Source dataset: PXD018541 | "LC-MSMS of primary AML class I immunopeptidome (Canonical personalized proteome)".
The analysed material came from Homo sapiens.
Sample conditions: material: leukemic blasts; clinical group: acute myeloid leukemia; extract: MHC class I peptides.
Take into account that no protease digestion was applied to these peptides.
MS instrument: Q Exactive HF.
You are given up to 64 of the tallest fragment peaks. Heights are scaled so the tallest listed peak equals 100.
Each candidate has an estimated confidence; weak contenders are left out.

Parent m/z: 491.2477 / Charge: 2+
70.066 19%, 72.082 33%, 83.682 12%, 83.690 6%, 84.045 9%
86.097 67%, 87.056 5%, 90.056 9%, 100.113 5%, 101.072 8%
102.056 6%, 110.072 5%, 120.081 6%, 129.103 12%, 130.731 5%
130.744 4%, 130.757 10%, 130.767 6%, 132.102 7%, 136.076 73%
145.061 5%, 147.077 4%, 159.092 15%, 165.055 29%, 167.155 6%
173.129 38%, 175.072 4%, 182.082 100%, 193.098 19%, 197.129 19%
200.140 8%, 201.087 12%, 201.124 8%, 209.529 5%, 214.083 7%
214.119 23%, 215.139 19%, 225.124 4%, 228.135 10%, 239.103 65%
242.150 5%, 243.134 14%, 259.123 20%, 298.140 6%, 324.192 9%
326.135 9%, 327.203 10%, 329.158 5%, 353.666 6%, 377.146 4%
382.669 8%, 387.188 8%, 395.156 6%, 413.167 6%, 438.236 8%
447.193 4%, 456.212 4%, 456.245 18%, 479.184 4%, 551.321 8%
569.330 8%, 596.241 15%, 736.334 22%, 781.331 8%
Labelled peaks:
- 182.082: y1
- 239.103: y2
- 326.135: y3
- 413.167: y4
- 243.134: b2
- 456.245: b4
- 569.330: b5
- 395.156: y4-H2O
- 225.124: b2-H2O
- 324.192: b3-H2O
- 438.236: b4-H2O
- 551.321: b5-H2O
- 102.056: a1
- 215.139: a2
- 145.061: internal SG
- 147.077: internal SS-CO
- 173.129: internal IS-CO
- 175.072: internal SS
- 200.140: internal NI-CO
- 201.124: internal IS
- 214.119: internal VN
- 228.135: internal NI
- 327.203: internal IVN
- 72.082: immonium V
- 84.045: immonium E-H2O
- 86.097: immonium L/I
- 87.056: immonium N
- 136.076: immonium Y
First choice: EIVNISSGY, 0.99
Mods: none | Elemental formula: C43H68N10O16 | Monoisotopic mass: 980.4815 Da | Mass error: -0.6 ppm | Explained intensity: 63%